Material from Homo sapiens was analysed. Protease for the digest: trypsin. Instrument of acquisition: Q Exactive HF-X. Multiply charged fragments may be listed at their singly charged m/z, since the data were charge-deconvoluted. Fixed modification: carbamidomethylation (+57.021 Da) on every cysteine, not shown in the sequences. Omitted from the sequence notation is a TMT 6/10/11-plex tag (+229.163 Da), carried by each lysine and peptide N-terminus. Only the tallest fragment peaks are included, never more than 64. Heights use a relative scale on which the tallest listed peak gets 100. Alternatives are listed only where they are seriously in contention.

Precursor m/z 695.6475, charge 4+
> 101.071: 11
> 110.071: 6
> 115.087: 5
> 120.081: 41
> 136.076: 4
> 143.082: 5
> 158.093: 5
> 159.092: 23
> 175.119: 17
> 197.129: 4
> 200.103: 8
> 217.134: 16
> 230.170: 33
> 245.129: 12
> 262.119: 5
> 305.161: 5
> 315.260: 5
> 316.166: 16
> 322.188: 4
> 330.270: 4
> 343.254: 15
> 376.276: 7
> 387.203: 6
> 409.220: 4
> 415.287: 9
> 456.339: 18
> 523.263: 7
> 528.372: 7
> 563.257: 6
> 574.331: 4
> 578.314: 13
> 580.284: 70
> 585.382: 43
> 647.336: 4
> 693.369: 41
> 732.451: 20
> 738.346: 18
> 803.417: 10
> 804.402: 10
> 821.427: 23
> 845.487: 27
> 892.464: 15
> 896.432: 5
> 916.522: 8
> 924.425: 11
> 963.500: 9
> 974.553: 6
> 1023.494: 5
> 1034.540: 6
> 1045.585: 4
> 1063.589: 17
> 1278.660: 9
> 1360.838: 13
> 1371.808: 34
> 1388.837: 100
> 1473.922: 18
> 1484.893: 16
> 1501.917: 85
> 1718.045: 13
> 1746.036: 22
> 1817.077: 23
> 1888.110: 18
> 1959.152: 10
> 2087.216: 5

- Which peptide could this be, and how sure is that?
  LLEFNQGKLPFAAAQIGNSFR
P(correct): 99%

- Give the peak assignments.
  101.071 [Imm-Q], 115.087 [int AA-CO], 120.081 [Imm-F], 143.082 [int AA], 158.093 [y1-NH3], 175.119 [y1], 200.103 [int AQ], 217.134 [int PF-CO], 230.170 [whole tag], 245.129 [int PF], 262.119 [int FN], 305.161 [y2-NH3], 315.260 [a1], 316.166 [int PFA], 322.188 [y2], 343.254 [b1], 387.203 [int PFAA], 409.220 [y3], 415.287 [int GK], 456.339 [b2], 523.263 [y4], 528.372 [int GKL], 563.257 [y5-NH3], 580.284 [y5], 585.382 [b3], 693.369 [y6], 732.451 [b4], 803.417 [y7-H2O], 804.402 [y7-NH3], 821.427 [y7], 892.464 [y8], 963.500 [y9], 974.553 [b6], 1034.540 [y10], 1278.660 [y12], 1360.838 [a8], 1371.808 [b8-NH3], 1388.837 [b8], 1473.922 [a9], 1484.893 [b9-NH3], 1501.917 [b9], 1718.045 [a11], 1746.036 [b11], 1817.077 [b12], 1888.110 [b13], 1959.152 [b14], 2087.216 [b15]